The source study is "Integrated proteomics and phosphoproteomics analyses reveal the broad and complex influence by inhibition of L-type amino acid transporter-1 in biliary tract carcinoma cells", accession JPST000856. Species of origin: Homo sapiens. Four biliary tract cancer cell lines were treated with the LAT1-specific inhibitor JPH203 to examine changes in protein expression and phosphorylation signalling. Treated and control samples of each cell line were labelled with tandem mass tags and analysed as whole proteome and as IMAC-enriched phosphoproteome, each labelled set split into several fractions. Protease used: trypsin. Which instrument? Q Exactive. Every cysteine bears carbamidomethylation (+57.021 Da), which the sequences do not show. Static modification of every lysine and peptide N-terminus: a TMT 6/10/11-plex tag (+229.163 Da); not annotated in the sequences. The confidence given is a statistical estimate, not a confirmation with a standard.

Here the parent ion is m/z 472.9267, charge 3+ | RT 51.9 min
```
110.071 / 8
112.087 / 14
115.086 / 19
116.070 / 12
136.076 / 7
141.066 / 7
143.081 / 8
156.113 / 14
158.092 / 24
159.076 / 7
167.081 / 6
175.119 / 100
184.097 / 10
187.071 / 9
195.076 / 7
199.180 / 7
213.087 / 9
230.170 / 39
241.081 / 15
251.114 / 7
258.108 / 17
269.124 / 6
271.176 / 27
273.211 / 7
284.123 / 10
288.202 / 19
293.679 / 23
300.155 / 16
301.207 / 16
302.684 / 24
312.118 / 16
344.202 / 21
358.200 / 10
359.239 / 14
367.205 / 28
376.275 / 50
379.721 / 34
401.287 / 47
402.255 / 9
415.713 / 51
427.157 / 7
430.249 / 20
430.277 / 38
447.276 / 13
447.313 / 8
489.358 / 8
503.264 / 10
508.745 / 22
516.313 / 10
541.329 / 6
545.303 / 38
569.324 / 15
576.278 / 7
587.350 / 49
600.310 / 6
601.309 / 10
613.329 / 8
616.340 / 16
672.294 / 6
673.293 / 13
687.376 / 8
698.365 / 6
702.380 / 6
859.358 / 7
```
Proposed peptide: AEREN[Deamidated]ADIIR (secure, 99%)
Chemical formula: C56[13C]4H102N17[15N]O21; Calculated mass: 1415.7571 Da; Precursor mass error: +0.8 ppm; Backbone bonds with an ion: 9 of 9; Precursor neutral mass: 1415.758 Da
Peak assignments: Imm-R-NH3 = 112.087, y_1-NH3 = 158.092, int(N[Deamidated]A-CO) = 159.076, y_1 = 175.119, int(N[Deamidated]A) = 187.071, tag ion = 230.170, y_2-NH3 = 271.176, a_1 = 273.211, y_2 = 288.202, b_3(2+) = 293.679, int(ADI) = 300.155, b_1 = 301.207, b_4(2+) = 358.200, y_3 = 401.287, a_2 = 402.255, b_5(2+) = 415.713, b_2 = 430.249, b_7(2+) = 508.745, y_4 = 516.313, b_3-NH3 = 569.324, y_5 = 587.350, b_4-NH3 = 698.365, y_6 = 702.380